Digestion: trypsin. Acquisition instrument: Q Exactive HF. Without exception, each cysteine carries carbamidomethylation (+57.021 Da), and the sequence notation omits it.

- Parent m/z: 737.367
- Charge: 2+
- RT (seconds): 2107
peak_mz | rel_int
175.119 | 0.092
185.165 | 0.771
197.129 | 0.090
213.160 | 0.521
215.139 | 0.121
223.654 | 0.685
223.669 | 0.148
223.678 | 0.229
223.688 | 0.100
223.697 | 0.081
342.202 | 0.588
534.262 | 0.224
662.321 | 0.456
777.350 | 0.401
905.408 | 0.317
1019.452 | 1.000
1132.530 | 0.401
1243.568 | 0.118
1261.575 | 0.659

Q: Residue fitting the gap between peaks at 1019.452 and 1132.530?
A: The interval measures 113.078 and matches leucine or isoleucine (L/I), residue mass 113.084.

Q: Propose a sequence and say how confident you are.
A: IVEINQDQGSTNR (confident)

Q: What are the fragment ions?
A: 175.119 y1, 185.165 a2, 213.160 b2, 342.202 b3, 534.262 y5, 662.321 y6, 777.350 y7, 905.408 y8, 1019.452 y9, 1132.530 y10, 1243.568 y11-H2O, 1261.575 y11